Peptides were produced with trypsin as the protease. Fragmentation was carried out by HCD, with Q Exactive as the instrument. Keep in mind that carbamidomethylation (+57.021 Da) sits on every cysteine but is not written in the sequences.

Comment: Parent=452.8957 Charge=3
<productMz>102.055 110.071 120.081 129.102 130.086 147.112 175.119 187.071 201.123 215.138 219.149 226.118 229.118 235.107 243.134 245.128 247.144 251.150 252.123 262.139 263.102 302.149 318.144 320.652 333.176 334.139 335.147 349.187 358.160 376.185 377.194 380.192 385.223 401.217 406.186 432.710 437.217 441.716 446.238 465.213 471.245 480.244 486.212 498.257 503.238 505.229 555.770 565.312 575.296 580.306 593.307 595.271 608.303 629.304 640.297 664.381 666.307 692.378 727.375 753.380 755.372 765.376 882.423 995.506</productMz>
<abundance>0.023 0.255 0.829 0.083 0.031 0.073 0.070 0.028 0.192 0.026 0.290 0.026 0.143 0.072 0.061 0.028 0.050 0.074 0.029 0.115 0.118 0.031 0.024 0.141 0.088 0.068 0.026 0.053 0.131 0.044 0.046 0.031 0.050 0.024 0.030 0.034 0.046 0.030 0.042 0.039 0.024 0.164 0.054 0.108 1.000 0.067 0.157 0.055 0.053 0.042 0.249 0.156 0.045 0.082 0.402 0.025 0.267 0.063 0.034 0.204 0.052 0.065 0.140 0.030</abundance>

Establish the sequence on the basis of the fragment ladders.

Precursor: m/z 452.8957; charge: 3+; neutral mass: 1355.665 Da.

Take water plus a proton (19.018) as the start and read the y series from the C-terminus:
y1 175.119: +156.101 = R
y2 335.147: +160.028 = C(+57.02)
y3 406.186: +71.039 = A
y4 503.238: +97.052 = P
y5 640.297: +137.059 = H
y6 753.380: +113.083 = L/I
y7 882.423: +129.043 = E
y8 995.506: +113.083 = L/I
From the end of the y ladder to the whole peptide (MH+): 361.17 = residues not identified by this step

Together the steps give [361.17]LELHPACR, with each open stretch written as its mass. I and L are not distinguished.

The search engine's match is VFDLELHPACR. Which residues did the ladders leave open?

VFD weighs 361.164, for the gap of 361.17.
The whole peptide comes to 1355.666 Da, against 1355.665 measured.

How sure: firm
Peak assignments: 503.238 [y4] | 120.081 [F immonium] | 640.297 [y5] | 219.149 [a2] | 110.071 [H immonium] | 753.380 [y6] | 201.123 [internal-DL-CO] | 555.770 [y9++] | 229.118 [internal-DL] | 320.652 [y5++] | 882.423 [y7] | 358.160 [internal-DLE] | 263.102 [internal-FD] | 498.257 [y8++] | 629.304 [y10++] | 251.150 [internal-LH] | 235.107 [internal-FD-CO] | 175.119 [y1] | 505.229 [internal-FDLE] | 243.134 [internal-LE] | 486.212 [y4-NH3] | 247.144 [b2] | 377.194 [y6++] | 376.185 [internal-FDL] | 432.710 [y7-H2O++] | 380.192 [internal-ELH] | 995.506 [y8] | 406.186 [y3] | 441.716 [y7++] | 252.123 [y4++] | 215.138 [internal-LE-CO] | 335.147 [y2] | 471.245 [internal-DLEL] | 102.055 [E immonium]
Apparently also in the isolation window: KYGPFVADFADK [z=3] - 147.112 [y1] | 262.139 [y2] | 333.176 [y3] | 349.187 [b3] | 446.238 [b4] | 480.244 [y4] | 593.307 [b5] | 595.271 [y5] | 666.307 [y6] | 692.378 [b6] | 765.376 [y7]